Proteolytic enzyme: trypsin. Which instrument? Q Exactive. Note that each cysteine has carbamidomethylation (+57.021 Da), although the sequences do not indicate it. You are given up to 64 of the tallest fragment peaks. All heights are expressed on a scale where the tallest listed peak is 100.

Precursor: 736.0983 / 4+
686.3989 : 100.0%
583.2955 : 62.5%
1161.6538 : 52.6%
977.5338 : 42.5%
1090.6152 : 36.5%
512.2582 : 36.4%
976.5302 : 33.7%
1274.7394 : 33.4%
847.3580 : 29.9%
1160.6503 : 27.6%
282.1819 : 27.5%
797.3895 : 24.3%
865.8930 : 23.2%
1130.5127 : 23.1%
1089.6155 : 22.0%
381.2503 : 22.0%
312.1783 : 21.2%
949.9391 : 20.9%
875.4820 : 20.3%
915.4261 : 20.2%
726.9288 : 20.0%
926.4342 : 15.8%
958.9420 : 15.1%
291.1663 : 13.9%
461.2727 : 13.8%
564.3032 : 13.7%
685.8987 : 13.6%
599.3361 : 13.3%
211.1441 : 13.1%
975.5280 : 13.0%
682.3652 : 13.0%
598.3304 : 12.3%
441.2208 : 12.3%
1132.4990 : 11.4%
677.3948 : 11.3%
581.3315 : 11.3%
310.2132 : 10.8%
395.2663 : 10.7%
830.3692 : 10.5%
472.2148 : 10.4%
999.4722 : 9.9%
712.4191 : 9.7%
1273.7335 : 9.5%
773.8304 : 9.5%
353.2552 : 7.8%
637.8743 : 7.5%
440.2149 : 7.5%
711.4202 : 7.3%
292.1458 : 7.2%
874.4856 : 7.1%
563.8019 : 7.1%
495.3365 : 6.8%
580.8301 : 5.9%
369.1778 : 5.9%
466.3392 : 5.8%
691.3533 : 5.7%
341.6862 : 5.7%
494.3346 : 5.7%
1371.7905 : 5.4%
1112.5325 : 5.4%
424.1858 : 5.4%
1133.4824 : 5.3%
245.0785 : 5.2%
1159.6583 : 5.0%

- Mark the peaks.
  312.1783 is y2, 441.2208 is y3, 512.2582 is y4, 583.2955 is y5, 682.3652 is y6, 341.6862 is y6++, 797.3895 is y7, 926.4342 is y8, 1112.5325 is y10, 472.2148 is b4, 847.3580 is b7, 424.1858 is b7++, 1132.4990 is b10, 773.8304 is b14++, 830.3692 is b15++, 865.8930 is b16++, 915.4261 is b17++, 958.9420 is b18++, 1130.5127 is b21++, 949.9391 is b18-H2O++

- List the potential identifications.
  GREEPYDLGDGYGHLAVSVEDVAAEHR
P(correct): 0.99
Other possibilities: none found
Probable co-eluting peptide: VPIALTYIHGIGSK, 2+, precursor 734.93. Ions: 291.1663 is y3, 310.2132 is b3, 381.2503 is b4, 461.2727 is y5, 494.3346 is b5, 598.3304 is y6, 711.4202 is y7, 975.5280 is y9